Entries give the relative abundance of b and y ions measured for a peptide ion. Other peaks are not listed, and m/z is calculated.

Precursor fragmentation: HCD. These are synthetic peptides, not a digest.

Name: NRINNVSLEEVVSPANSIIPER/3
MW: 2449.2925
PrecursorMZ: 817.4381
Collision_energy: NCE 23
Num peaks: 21
175.119 227 y1
384.235 107 b3
401.214 837 y3
498.777 366 y9^2+
514.298 199 y4
542.293 367 y10^2+
585.299 574 b10^2+
612.321 140 b5
634.833 659 b11^2+
727.884 364 b13^2+
798.422 160 b7
912.466 179 b17^2+
996.547 999 y9
1025.550 183 b19^2+
1040.548 150 b9
1083.579 801 y10
1169.591 239 b10
1182.648 427 y11
1268.659 294 b11
1367.728 252 b12
1454.760 237 b13

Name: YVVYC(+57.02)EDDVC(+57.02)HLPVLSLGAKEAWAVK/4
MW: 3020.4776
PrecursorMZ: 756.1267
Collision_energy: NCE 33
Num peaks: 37
147.113 261 y1
246.181 106 y2
263.139 999 b2
317.218 64 y3
358.210 24 y10^3+
362.207 112 b3
416.240 18 y7^2+
480.269 69 y9^2+
503.298 63 y4
525.271 21 b4
536.811 47 y10^2+
574.335 87 y5
580.327 60 y11^2+
636.869 65 y12^2+
660.036 23 y18^3+
698.379 37 y19^3+
703.377 119 y6
734.930 179 y14^2+
779.735 20 y21^3+
791.472 24 y15^2+
831.472 83 y7
833.079 77 y22^3+
860.001 25 y16^2+
887.433 79 y23^3+
902.509 52 y8
920.456 36 y24^3+
940.017 64 y17^2+
959.531 218 y9
989.551 42 y18^2+
1072.615 81 y10
1104.578 49 y20^2+
1159.647 136 y11
1169.099 23 y21^2+
1249.114 33 y22^2+
1272.731 67 y12
1371.799 19 y13
1468.852 209 y14

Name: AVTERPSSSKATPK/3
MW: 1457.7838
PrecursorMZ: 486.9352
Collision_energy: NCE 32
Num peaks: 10
147.113 25 y1
171.113 109 b2
244.166 170 y2
345.213 18 y3
416.250 11 y4
529.801 34 y10^2+
594.323 65 y11^2+
644.846 999 y12^2+
694.381 78 y13^2+
902.494 25 y9

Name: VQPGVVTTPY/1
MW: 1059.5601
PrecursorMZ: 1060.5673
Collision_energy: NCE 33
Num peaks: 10
182.081 19 y1
228.134 641 b2
279.134 999 y2
380.182 218 y3
382.208 182 b4
481.277 402 b5
580.345 226 b6
681.393 64 b7
782.441 97 b8
833.440 312 y8

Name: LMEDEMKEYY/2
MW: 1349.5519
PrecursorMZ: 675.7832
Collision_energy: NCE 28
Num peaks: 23
182.081 831 y1
245.132 862 b2
345.145 302 y2
367.165 5 y5^2+
374.174 144 b3
474.187 25 y3
489.200 107 y7^2+
489.201 107 b4
503.715 86 b8^2+
553.721 17 y8^2+
585.246 26 b9^2+
602.282 390 y4
618.244 103 b5
619.241 122 y9^2+
733.323 278 y5
749.284 68 b6
862.365 170 y6
877.379 67 b7
977.392 431 y7
1006.422 487 b8
1106.435 999 y8
1169.485 288 b9
1237.475 259 y9

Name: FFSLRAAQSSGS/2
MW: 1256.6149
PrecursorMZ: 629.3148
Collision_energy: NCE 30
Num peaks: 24
106.050 134 y1
163.071 324 y2
250.103 146 y3
295.144 386 b2
337.135 177 y4
382.176 100 b3
461.251 88 b8^2+
465.194 106 y5
504.767 70 b9^2+
536.231 23 y6
548.283 28 b10^2+
576.793 16 b11^2+
607.268 16 y7
651.361 163 b5
722.398 84 b6
763.369 154 y8
793.436 331 b7
876.453 116 y9
921.494 645 b8
963.485 999 y10
1008.526 276 b9
1095.558 221 b10
1110.554 124 y11
1152.580 39 b11

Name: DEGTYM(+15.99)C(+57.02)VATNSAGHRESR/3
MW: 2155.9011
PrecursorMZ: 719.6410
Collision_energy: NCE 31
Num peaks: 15
175.119 53 y1
245.077 287 b2
262.151 144 y2
302.098 130 b3
403.146 150 b4
450.226 70 y8^2+
507.247 79 y9^2+
557.771 141 y10^2+
593.290 631 y11^2+
642.824 266 y12^2+
722.839 999 y13^2+
796.357 704 y14^2+
877.888 543 y15^2+
928.412 116 y16^2+
956.923 348 y17^2+

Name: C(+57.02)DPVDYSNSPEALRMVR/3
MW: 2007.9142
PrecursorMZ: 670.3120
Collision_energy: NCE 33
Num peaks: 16
175.119 125 y1
276.065 259 b2
373.118 81 b3
373.229 39 y6^2+
405.228 32 y3
486.276 64 y8^2+
529.792 73 y9^2+
586.814 99 y10^2+
630.330 284 y11^2+
711.862 815 y12^2+
745.450 42 y6
769.375 930 y13^2+
818.909 322 y14^2+
867.436 999 y15^2+
924.949 12 y16^2+
971.545 16 y8

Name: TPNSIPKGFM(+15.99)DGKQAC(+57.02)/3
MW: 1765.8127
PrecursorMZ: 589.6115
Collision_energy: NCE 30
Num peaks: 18
179.048 415 y1
199.108 224 b2
250.086 126 y2
313.151 25 b3
378.144 38 y3
400.183 93 b4
513.267 79 b5
563.261 118 y5
579.258 38 y10^2+
627.784 999 y11^2+
678.288 70 y6
684.326 150 y12^2+
727.842 274 y13^2+
784.863 427 y14^2+
825.323 57 y7
833.390 38 y15^2+
1029.413 54 y9
1254.561 72 y11

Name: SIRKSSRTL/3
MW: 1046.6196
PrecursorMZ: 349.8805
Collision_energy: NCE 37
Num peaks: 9
132.102 161 y1
233.150 203 y2
357.224 139 b3
389.251 176 y3
424.259 999 y7^2+
476.283 732 y4
480.801 399 y8^2+
563.315 743 y5
691.410 379 y6

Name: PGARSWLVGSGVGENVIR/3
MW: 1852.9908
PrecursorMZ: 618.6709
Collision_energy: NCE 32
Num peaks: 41
155.081 14 b2
175.119 94 y1
226.119 13 b3
288.203 53 y2
328.169 108 b6^2+
344.193 8 y6^2+
382.220 18 b4
384.711 324 b7^2+
387.271 33 y3
393.727 34 y7^2+
422.238 13 y8^2+
434.245 150 b8^2+
462.756 80 b9^2+
465.754 14 y9^2+
469.252 17 b5
494.265 12 y10^2+
501.314 135 y4
506.272 44 b10^2+
534.783 104 b11^2+
543.799 9 y11^2+
584.317 13 b12^2+
612.828 9 b13^2+
630.357 105 y5
655.331 154 b6
677.349 10 b14^2+
687.378 999 y6
734.371 18 b15^2+
768.415 525 b7
786.447 137 y7
814.947 7 y15^2+
843.468 224 y8
850.466 7 y16^2+
867.484 200 b8
878.976 55 y17^2+
924.505 105 b9
930.500 134 y9
987.522 502 y10
1011.537 33 b10
1068.558 150 b11
1086.590 79 y11
1167.627 12 b12